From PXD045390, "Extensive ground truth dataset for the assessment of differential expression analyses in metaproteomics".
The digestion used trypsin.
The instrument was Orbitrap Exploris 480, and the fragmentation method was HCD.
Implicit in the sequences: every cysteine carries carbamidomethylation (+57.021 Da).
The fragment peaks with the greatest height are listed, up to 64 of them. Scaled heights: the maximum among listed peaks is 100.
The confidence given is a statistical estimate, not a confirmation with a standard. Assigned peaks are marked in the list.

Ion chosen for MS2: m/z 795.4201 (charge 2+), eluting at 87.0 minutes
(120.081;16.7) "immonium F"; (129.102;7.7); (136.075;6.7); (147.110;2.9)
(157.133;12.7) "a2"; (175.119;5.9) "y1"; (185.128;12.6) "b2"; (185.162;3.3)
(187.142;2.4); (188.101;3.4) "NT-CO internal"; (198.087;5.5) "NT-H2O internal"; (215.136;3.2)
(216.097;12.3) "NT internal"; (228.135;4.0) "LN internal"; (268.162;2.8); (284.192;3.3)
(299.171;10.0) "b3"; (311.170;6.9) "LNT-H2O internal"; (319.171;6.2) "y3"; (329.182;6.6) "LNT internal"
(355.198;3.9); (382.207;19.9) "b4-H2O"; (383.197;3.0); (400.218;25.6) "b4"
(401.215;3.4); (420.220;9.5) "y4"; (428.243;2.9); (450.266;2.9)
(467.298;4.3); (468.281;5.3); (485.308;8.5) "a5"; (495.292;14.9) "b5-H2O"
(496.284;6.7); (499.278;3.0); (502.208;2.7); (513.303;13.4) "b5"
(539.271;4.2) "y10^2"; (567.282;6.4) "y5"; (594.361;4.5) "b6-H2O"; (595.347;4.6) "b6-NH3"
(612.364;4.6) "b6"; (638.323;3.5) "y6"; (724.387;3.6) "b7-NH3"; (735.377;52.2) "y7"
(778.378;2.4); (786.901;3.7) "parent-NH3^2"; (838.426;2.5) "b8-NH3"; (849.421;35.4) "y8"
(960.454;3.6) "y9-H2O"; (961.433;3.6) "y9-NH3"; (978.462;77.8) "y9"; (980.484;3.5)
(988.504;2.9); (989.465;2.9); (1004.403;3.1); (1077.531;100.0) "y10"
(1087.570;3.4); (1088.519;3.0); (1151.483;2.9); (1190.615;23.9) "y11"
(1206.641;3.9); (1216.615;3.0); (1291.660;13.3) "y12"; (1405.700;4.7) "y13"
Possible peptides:
* ALNTLVENPAFTGSR	0.99
Molecular formula: C69H112N20O23
Theoretical neutral mass: 1588.8209 Da
Error: +3.0 ppm
Share of listed intensity explained: 84%
Bond coverage: 12 of 14
Taxon: Rhizobium johnstonii
Precursor neutral mass: 1588.826 Da